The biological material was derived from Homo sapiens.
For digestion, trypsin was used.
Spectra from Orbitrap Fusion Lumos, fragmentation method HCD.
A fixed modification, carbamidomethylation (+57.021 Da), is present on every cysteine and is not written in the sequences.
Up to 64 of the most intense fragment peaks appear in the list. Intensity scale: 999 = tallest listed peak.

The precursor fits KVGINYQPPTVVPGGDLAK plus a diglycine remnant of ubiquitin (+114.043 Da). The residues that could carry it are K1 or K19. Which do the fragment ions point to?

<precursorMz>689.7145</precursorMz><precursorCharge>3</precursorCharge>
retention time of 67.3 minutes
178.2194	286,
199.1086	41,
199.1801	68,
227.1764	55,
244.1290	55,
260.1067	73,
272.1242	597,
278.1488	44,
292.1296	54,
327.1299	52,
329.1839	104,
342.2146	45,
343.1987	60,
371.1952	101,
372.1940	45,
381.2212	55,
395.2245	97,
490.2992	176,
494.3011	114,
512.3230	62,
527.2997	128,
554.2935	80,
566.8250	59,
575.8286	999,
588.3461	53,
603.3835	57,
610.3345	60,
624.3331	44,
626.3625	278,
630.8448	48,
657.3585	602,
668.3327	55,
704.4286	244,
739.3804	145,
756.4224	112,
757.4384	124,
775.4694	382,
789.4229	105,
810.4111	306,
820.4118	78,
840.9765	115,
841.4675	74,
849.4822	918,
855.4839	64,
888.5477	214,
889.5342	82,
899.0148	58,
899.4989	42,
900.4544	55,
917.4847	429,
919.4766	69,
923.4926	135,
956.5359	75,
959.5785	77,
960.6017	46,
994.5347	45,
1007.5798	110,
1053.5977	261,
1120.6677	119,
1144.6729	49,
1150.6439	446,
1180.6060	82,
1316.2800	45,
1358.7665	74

The peptide is K[+114.0429]VGINYQPPTVVPGGDLAK, with the modification on K1. On the basis of y12²⁺ at 575.8286, y7 at 657.3585 and y12 at 1150.6439, the site that fits is K1, not K19.

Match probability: 99%
Peak annotations: 657.3585 -> y7; 329.1839 -> y7²⁺; 756.4224 -> y8; 855.4839 -> y9; 956.5359 -> y10; 1053.5977 -> y11; 527.2997 -> y11²⁺; 1150.6439 -> y12; 575.8286 -> y12²⁺; 342.2146 -> b2; 512.3230 -> b4; 626.3625 -> b5; 789.4229 -> b6; 917.4847 -> b7; 566.8250 -> y12-H2O²⁺; 630.8448 -> y13-H2O²⁺; 381.2212 -> b3-H2O; 494.3011 -> b4-H2O; 900.4544 -> b7-NH3; 199.1086 -> int. PT; 292.1296 -> int. YQ; 327.1299 -> int. PGGD